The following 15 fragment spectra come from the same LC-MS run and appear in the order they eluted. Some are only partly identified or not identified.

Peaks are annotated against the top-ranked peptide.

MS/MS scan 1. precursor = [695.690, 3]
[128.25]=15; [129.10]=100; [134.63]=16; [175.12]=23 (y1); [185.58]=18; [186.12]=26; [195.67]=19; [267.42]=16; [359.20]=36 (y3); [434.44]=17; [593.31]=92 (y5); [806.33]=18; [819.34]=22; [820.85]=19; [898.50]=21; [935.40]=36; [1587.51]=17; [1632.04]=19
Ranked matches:
1) KAFTEVTQTELQDPHPSR at M+1 - tentative, 60%

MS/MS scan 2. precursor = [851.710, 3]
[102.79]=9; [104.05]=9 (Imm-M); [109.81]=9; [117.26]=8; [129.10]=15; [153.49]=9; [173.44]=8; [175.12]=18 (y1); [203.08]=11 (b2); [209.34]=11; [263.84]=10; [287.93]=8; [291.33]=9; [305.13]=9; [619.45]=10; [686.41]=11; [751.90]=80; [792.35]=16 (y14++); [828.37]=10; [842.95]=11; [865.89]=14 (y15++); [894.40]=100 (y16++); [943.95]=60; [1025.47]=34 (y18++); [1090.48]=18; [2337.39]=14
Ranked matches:
1) MAGNEYVGFSNATFQSERESGDR at M+1 - fairly confident, 85%
2) MAGN(+0.98)EYVGFSNATFQSERESGDR - doubtful, 5%
PTMs: none; Intensity explained: 39%; Protein: Glutaminase kidney isoform, mitochondrial (GLS, O94925); Location: 365-387

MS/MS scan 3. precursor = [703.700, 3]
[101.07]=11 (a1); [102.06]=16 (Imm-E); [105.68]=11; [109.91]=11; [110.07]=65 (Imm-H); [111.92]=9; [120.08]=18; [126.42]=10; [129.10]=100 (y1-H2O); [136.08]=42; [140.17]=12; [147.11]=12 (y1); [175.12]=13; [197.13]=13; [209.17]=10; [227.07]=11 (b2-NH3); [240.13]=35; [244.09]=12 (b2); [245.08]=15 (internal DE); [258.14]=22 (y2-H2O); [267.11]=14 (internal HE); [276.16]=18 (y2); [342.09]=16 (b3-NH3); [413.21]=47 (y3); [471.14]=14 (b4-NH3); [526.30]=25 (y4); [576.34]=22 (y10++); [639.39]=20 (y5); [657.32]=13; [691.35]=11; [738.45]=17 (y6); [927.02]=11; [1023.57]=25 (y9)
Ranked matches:
1) QDDELNLEKGDIVIIHEK at M+1 - leaning, 65%
2) Q(+0.98)DDELNLEKGDIVIIHEK - doubtful, 20%
3) QDDELN(+0.98)LEKGDIVIIHEK - doubtful, 10%
Protein: Nostrin (NOSTRIN, Q8IVI9); Location: 453-470

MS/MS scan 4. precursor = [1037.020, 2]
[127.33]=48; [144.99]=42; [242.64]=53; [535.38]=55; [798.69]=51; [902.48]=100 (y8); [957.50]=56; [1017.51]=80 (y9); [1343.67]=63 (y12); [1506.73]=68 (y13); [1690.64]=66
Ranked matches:
1) GATLSHYNIVN(+0.98)NSNILGER - tentative, 55%

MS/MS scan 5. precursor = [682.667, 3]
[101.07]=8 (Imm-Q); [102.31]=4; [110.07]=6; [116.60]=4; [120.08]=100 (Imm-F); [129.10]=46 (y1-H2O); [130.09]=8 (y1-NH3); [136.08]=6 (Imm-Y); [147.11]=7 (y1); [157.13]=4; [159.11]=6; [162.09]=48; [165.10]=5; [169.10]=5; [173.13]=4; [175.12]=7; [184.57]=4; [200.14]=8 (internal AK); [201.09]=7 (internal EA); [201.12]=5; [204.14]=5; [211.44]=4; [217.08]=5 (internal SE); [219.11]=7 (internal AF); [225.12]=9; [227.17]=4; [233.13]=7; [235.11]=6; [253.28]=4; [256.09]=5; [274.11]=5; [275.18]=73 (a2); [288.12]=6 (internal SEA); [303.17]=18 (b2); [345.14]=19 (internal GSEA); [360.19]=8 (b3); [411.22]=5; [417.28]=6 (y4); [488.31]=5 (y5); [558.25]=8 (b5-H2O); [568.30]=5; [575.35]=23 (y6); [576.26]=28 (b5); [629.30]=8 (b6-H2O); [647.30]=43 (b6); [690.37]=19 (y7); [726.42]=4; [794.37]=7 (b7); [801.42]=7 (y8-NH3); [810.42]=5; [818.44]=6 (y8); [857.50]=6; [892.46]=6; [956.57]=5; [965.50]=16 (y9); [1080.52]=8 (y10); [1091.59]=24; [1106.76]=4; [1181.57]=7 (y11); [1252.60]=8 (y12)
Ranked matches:
1) (+26.02)-LYGSEAFATDFQDSAAAKK - fairly confident, 90%
PTMs: an acetaldehyde adduct on the N-terminus; Intensity explained: 71%; Protein: Alpha-1-antichymotrypsin (SERPINA3, P01011); Location: 160-178

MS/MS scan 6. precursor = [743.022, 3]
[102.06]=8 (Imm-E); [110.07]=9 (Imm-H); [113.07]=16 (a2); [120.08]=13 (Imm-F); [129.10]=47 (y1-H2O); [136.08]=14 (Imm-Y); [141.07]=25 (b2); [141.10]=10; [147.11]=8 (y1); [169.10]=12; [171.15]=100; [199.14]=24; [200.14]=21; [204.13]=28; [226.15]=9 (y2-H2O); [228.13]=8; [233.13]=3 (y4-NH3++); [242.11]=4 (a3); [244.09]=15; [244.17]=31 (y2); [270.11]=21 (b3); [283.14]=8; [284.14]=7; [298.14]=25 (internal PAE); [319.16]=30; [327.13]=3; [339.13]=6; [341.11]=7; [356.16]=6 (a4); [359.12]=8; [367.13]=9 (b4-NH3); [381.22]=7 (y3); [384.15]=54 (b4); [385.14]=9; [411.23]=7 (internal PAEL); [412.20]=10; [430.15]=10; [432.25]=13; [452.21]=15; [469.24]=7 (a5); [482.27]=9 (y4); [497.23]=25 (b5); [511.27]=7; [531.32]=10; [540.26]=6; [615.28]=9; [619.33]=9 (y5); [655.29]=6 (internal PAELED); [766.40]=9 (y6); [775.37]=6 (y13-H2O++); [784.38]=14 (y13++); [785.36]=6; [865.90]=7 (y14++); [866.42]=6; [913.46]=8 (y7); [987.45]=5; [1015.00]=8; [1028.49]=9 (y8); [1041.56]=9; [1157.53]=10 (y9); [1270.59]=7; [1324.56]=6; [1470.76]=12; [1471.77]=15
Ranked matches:
1) (+26.02)-GGENIYPAELEDFFHTHPK - fairly confident, 90%
PTMs: an acetaldehyde adduct on the N-terminus; Intensity explained: 49%; Protein: Medium-chain acyl-CoA ligase ACSF2, mitochondrial (ACSF2, Q96CM8); Location: 516-534

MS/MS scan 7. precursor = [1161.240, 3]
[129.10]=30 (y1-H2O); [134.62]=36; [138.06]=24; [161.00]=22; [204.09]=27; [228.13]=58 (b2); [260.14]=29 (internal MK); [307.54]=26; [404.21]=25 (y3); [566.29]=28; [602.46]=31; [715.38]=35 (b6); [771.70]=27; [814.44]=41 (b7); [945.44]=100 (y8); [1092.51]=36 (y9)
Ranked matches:
1) INMKDLVVAYGTTENSPVTFAHFPEDTVEQK at M+1 - tentative, 50%
2) INMKDLVVAYGTTEN(+0.98)SPVTFAHFPEDTVEQK - doubtful, 5%

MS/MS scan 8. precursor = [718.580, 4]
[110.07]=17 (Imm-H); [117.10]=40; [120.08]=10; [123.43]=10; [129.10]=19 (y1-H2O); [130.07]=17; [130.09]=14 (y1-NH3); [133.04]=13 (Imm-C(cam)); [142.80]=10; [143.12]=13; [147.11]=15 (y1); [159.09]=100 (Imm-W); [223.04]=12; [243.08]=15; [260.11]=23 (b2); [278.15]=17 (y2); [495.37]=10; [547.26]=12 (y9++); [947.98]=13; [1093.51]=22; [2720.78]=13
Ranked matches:
1) VC(+57.02)C(+57.02)DYSLHVAVTWWSDQVKEEMK at M+1 - tentative, 60%

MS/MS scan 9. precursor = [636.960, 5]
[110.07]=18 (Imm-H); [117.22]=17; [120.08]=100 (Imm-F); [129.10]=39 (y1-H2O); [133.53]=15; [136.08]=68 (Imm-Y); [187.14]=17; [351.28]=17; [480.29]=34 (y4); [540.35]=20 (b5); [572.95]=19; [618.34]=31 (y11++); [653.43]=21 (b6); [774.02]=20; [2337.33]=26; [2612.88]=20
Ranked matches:
1) IKQGLLPSLEDLLFYTIAEGQEKIPVHK at M+1 - tentative, 60%

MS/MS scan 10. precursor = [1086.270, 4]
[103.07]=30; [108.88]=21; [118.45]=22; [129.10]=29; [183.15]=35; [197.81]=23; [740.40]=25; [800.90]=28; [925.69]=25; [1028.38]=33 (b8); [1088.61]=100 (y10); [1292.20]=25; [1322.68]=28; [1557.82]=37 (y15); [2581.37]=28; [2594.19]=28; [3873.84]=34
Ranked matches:
1) KDYC(+57.02)GC(+57.02)MIIEDEDAPISITLDDTKPDGSLPAIMGFILAR at M+1 - tentative, 60%

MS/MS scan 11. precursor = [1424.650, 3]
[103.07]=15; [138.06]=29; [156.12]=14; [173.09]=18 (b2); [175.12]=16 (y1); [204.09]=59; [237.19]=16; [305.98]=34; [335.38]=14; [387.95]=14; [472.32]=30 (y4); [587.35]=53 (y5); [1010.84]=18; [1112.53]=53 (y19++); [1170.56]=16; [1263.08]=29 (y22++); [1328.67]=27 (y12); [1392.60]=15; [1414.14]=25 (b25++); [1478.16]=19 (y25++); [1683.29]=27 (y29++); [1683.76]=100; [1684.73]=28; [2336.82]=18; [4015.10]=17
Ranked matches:
1) TAAGSSWEDPSLLEWDADDFRIFC(+57.02)GDLGNEVNDDILAR at M+2 - fairly confident, 90%
PTMs: carbamidomethylation on C24; Intensity explained: 42%; Protein: RNA-binding protein 42 (RBM42, Q9BTD8); Location: 362-399

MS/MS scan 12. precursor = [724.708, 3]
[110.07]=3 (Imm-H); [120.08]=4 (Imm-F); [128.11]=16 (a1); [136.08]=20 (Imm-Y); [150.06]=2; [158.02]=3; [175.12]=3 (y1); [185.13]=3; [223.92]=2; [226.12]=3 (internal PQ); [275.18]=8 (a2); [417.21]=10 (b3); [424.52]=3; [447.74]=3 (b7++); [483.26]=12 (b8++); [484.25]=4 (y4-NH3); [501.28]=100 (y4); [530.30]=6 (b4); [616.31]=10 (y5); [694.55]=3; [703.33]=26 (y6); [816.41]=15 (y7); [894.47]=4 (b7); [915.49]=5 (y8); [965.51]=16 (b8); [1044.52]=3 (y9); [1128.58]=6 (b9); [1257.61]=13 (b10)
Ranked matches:
1) (+42.01)-LFNLVHQAYEVLSDPQTR - fairly confident, 85%
PTMs: acetylation on the N-terminus; Intensity explained: 95%; Protein: DnaJ homolog subfamily C member 11 (DNAJC11, Q9NVH1); Location: 58-75

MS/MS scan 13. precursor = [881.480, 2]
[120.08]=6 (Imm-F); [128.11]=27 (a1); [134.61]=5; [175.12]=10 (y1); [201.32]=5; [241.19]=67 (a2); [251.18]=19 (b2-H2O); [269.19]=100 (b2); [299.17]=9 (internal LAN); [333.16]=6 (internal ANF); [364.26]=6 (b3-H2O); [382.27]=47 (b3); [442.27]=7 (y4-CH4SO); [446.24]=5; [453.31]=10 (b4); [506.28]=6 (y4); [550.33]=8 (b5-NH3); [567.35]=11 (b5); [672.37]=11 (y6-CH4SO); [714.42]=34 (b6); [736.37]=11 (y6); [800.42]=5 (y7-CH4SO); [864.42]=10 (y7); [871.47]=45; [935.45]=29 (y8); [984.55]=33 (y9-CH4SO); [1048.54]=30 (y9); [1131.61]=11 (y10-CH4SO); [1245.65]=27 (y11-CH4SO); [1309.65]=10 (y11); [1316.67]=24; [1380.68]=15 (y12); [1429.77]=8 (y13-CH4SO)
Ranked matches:
1) (+42.01)-ILLANFLAQTEALM(+15.99)R - fairly confident, 85%
PTMs: acetylation on the N-terminus and oxidation on M14; Intensity explained: 87%; Protein: Glucose-6-phosphate isomerase (GPI, P06744); Location: 424-438

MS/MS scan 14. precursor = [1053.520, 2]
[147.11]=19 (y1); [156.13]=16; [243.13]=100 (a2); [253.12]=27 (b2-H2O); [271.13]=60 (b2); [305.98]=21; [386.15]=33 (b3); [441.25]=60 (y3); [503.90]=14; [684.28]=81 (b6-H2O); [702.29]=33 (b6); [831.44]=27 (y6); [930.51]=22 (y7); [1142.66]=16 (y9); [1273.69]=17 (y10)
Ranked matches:
1) (+42.01)-DLDSQTMMVLVNYIFFK - fairly confident, 90%
PTMs: acetylation on the N-terminus; Intensity explained: 91%; Protein: Alpha-1-antichymotrypsin (SERPINA3, P01011); Location: 198-214

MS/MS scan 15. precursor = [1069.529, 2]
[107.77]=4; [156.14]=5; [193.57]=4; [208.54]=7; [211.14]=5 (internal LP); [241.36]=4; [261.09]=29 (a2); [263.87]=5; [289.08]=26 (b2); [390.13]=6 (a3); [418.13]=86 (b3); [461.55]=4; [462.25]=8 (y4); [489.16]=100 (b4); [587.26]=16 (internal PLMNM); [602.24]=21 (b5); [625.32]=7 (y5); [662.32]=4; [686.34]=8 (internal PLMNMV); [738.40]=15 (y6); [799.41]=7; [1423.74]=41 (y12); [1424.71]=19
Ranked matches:
1) (+26.02)-DM(+15.99)EALLPLMNMVIYSIDK - tentative, 40%

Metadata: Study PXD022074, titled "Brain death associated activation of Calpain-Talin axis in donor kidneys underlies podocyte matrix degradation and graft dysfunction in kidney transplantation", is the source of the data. The sample was taken from Homo sapiens. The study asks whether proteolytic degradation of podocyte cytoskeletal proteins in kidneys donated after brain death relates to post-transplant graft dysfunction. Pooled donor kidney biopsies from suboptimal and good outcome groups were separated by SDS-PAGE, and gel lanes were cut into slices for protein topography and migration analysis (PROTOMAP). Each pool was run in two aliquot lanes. Sample conditions: run type: fraction series; material: kidney cortex biopsy, pooled; fraction: gel slice 12. Proteins were proteolysed with trypsin. What were the spectra measured on? Q Exactive HF.